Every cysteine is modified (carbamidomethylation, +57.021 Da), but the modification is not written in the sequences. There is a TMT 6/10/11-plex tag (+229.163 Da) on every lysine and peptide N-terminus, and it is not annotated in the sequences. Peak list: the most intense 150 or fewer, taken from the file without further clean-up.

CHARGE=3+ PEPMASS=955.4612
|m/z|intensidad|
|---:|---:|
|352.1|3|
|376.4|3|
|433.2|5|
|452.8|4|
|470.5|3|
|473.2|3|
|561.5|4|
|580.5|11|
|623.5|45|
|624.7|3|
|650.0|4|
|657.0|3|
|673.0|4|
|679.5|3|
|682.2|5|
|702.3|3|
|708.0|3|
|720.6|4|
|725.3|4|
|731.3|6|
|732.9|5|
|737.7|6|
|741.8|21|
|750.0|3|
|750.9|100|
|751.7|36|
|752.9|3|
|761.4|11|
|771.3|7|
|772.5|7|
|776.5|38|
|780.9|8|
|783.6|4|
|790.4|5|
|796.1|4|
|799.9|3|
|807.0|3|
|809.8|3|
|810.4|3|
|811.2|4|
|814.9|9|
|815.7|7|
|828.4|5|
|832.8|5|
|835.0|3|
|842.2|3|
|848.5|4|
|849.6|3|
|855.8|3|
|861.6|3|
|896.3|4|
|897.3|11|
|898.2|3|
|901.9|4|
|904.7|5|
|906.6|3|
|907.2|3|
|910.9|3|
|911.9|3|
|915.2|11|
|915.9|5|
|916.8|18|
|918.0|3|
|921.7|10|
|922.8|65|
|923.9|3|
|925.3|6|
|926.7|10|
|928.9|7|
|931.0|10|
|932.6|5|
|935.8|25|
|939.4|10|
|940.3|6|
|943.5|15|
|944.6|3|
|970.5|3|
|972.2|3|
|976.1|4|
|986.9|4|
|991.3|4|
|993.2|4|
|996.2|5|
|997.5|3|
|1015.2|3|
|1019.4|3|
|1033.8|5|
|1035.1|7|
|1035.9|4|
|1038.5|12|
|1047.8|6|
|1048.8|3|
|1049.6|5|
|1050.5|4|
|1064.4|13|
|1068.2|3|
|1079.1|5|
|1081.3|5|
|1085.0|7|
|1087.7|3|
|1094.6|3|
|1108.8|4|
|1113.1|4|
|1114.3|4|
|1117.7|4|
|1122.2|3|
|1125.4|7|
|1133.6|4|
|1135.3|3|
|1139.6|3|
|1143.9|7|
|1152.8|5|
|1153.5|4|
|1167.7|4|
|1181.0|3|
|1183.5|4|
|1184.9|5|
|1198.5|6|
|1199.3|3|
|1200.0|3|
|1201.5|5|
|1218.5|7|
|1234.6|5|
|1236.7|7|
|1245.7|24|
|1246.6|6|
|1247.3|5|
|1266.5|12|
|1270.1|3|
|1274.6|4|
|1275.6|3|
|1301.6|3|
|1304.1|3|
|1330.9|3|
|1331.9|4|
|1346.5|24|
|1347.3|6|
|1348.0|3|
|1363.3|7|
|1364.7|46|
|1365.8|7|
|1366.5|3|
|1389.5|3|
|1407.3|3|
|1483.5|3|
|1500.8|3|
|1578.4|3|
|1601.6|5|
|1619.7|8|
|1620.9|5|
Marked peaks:
ion	m/z
y1+	376.4
y2+	433.2
y3+	580.5
y4+	679.5
y5+	776.5
y6+	904.7
y9+	1245.7
y9++	623.5
y12+	1500.8
y12++	750.9
y13++	814.9
y16++	935.8
b6+	828.4
b11+	1364.7
b14+	1619.7
b16++	916.8
y12-H2O++	741.8
y16-H2O++	926.7
y18-H2O++	1038.5
b7-H3PO4+	897.3
b11-H3PO4+	1266.5
b14-H3PO4++	761.4
y10+ or b11-H2O+	1346.5
parent-H3PO4+++	922.8
b7-H3PO4+ 13C	898.2
y9+ 13C	1246.6
b11+ 13C	1365.8
b14+ 13C	1620.9
Top candidate: EDSPLGS[+79.9663]PGSQPGTPDEQPVFGK 95%
PTMs: phosphorylation on S7
Formula: C116[13C]8H193N28[15N]2O45P
Source protein: Ermin (Ermn, Q5EBJ4)
Location: 221-243
Protein's organism: Mus musculus
Neutral mass: 2863.362 Da
Order taken from the database: E1-G6, P8-S10, P12-T14, P15-D16

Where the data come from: Source organism: Mus musculus. Cleavage enzyme: trypsin. MS instrument: Orbitrap Fusion | fragmentation: CID. Fragments were measured at unit resolution, so match them within 0.5 m/z.